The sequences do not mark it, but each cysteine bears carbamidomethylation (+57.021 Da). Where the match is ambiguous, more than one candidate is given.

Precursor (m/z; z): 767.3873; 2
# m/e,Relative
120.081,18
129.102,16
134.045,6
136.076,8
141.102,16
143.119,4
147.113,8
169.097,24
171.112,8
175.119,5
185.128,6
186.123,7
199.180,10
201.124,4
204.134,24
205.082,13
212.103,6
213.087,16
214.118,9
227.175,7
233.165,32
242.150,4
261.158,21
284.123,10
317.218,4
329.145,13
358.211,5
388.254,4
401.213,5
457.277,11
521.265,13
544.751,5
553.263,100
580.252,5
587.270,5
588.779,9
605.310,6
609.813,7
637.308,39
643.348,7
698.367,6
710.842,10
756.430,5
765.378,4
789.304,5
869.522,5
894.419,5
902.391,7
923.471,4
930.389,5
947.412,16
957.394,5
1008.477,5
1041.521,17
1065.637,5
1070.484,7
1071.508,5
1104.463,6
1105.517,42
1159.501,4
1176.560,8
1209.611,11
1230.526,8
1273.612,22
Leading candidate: IFPAPNEM[+15.9949]TEAIGK (prob. 99%)
Elemental formula: C68H108N16O22S; Monoisotopic mass: 1532.7545 Da; Intensity explained: 68%; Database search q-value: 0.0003; Measured neutral mass: 1532.760 Da; Order taken from the database: M8-E10
Peaks accounted for: 147.113 (y1); 204.134 (y2); 317.218 (y3); 388.254 (y4); 765.378 (y7); 894.419 (y8); 1008.477 (y9); 1105.517 (y10); 553.263 (y10++); 1176.560 (y11); 588.779 (y11++); 1273.612 (y12); 637.308 (y12++); 710.842 (y13++); 261.158 (b2); 358.211 (b3); 129.102 (y1-H2O); 186.123 (y2-H2O); 1041.521 (y10-CH4SO); 521.265 (y10-CH4SO++); 544.751 (y10-NH3++); 1209.611 (y12-CH4SO); 605.310 (y12-CH4SO++); 233.165 (a2); 141.102 (int. PA-CO); 143.119 (int. IG-CO); 169.097 (int. PA); 171.112 (int. IG); 185.128 (int. AI); 212.103 (int. PN); 242.150 (int. AIG); 120.081 (Imm-F)

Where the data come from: Protein digestion was performed with trypsin. The method of fragmentation was HCD.